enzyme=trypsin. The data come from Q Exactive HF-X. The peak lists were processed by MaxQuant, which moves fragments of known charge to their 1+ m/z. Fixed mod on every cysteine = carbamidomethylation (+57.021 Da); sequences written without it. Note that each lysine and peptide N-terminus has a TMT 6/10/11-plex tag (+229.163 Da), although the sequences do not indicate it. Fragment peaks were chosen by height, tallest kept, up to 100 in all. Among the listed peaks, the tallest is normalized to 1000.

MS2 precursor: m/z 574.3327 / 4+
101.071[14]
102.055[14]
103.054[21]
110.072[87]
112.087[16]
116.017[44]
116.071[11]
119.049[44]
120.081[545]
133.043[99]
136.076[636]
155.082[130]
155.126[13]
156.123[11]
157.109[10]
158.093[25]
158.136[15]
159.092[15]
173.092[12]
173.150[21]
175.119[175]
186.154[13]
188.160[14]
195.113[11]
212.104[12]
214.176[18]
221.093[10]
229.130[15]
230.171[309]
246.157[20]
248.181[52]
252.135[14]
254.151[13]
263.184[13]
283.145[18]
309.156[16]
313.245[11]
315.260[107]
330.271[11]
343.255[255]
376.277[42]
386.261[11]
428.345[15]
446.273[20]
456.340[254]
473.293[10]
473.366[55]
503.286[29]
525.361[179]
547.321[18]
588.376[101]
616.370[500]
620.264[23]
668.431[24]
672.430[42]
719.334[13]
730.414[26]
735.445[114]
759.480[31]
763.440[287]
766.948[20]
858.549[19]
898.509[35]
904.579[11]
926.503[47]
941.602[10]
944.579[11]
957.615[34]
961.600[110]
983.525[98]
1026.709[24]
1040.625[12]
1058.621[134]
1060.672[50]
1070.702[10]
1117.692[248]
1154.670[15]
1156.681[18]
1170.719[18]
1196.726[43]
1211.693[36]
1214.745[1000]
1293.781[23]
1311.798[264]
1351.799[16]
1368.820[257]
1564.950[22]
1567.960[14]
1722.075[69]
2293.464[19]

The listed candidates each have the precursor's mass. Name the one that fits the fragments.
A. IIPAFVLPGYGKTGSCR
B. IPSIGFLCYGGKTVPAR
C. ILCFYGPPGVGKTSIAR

The answer is C, ILCFYGPPGVGKTSIAR.

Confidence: 99%
Assignments: 1214.745 y10 | 136.076 imm(Y) | 120.081 imm(F) | 616.370 b3 | 230.171 tag ion | 763.440 b4 | 1311.798 y11 | 1368.820 y12 | 343.255 b1 | 456.340 b2 | 1117.692 y9 | 175.119 y1 | 155.082 internal-GP | 735.445 a4 | 961.600 y7 | 315.260 a1 | 588.376 a3 | 133.043 imm(C(cam)) | 983.525 b6 | 1060.672 y8 | 926.503 b5 | 1196.726 y10-H2O | 898.509 a5 | 158.093 y1-NH3 | 668.431 internal-PGVGK | 1293.781 y11-H2O | 446.273 y4 | 246.157 y2 | 547.321 y5 | 309.156 internal-GPPG | 112.087 imm(R-NH3) | 1351.799 y12-NH3 | 229.130 y2-NH3 | 428.345 a2 | 252.135 internal-GPP | 254.151 internal-PGV | 195.113 internal-PP | 904.579 y6 | 944.579 y7-NH3 | 157.109 y1-H2O | 221.093 internal-YG